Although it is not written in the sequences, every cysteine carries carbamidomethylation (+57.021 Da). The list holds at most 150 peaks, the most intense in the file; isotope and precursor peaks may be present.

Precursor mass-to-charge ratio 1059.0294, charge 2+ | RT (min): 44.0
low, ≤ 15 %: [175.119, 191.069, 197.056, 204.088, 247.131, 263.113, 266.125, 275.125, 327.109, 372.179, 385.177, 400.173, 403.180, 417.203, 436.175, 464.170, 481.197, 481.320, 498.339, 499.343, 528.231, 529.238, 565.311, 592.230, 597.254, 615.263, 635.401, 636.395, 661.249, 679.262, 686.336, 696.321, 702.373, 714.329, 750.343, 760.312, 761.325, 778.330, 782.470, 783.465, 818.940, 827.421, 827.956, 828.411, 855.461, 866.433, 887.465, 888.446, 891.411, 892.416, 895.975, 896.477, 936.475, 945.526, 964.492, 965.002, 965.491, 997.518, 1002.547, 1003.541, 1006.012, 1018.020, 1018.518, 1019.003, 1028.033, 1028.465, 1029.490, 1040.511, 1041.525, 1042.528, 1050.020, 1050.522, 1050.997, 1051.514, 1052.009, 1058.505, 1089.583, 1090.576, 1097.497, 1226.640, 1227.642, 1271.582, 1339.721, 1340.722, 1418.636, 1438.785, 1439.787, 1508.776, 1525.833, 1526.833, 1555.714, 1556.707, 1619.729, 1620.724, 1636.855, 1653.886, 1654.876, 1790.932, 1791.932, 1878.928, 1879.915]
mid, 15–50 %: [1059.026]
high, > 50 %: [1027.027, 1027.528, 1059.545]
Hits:
* [Acetyl]-M[Oxidation]HHQSVLHSGYFHPLLR (very high, 99%)
Precursor mass error: +0.8 ppm | Explained intensity: 70% | From protein: Delta-aminolevulinic acid dehydratase (Alad, P10518) | Position in protein: 1-17 | Measured neutral mass: 2116.044 Da | Order not fixed by the main ion series: P14-L16
Assignments: 175.12 -> y(1) | 247.13 -> int. HH-CO | 263.11 -> b(2)-CH4SO | 266.13 -> int. HQ | 275.13 -> int. HH | 327.11 -> b(2) | 400.17 -> b(3)-CH4SO | 403.18 -> int. HHQ | 436.18 -> a(3) | 464.17 -> b(3) | 481.32 -> y(4)-NH3 | 498.34 -> y(4) | 499.34 -> y(4) isotope | 528.23 -> b(4)-CH4SO | 529.24 -> b(4)-CH4SO isotope | 592.23 -> b(4) | 615.26 -> b(5)-CH4SO | 635.40 -> y(5) | 661.25 -> b(5)-H2O | 679.26 -> b(5) | 714.33 -> b(6)-CH4SO | 760.31 -> b(6)-H2O | 778.33 -> b(6) | 782.47 -> y(6) | 818.94 -> y(14)-NH3^2+ | 887.47 -> y(15)-NH3^2+ | 891.41 -> b(7) | 892.42 -> b(7) isotope | 895.98 -> y(15)^2+ | 896.48 -> y(15)^2+ isotope | 945.53 -> y(7) | 964.49 -> y(16)^2+ | 965.00 -> y(16)^2+ isotope | 1002.55 -> y(8) | 1027.03 -> precursor-CH4SO^2+ | 1027.53 -> precursor-CH4SO^2+ isotope | 1028.03 -> precursor-CH4SO^2+ 2nd isotope | 1028.47 -> b(8) | 1050.02 -> precursor-H2O^2+ | 1050.52 -> precursor-NH3^2+ | 1059.03 -> precursor^2+ | 1089.58 -> y(9) | 1090.58 -> y(9) isotope | 1097.50 -> b(9)-H2O | 1226.64 -> y(10) | 1227.64 -> y(10) isotope | 1271.58 -> b(11)-CH4SO | 1339.72 -> y(11) | 1340.72 -> y(11) isotope | 1438.79 -> y(12) | 1439.79 -> y(12) isotope | 1508.78 -> y(13)-NH3 | 1525.83 -> y(13) | 1526.83 -> y(13) isotope | 1555.71 -> b(13)-CH4SO | 1556.71 -> b(13)-CH4SO isotope | 1619.73 -> b(13) | 1620.72 -> b(13) isotope | 1636.86 -> y(14)-NH3 | 1653.89 -> y(14) | 1654.88 -> y(14) isotope | 1790.93 -> y(15) | 1791.93 -> y(15) isotope | 1878.93 -> b(16)-CH4SO

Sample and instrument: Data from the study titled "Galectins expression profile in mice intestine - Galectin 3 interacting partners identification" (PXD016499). The sample under study is from Mus musculus. Jejunum enterocyte lysates (Triton X-100/NP40); lactose-agarose pull-down with on-bead trypsin/LysC digestion, or Gal3-His Ni-NTA pull-down, SDS-PAGE band, in-gel digestion, StageTip desalting; nanoLC-MS/MS on Q Exactive HF-X or Orbitrap Fusion. Sample conditions: strain: C57BL/6; material: jejunum enterocytes. The proteins were cleaved with trypsin. The spectra were recorded with HCD fragmentation.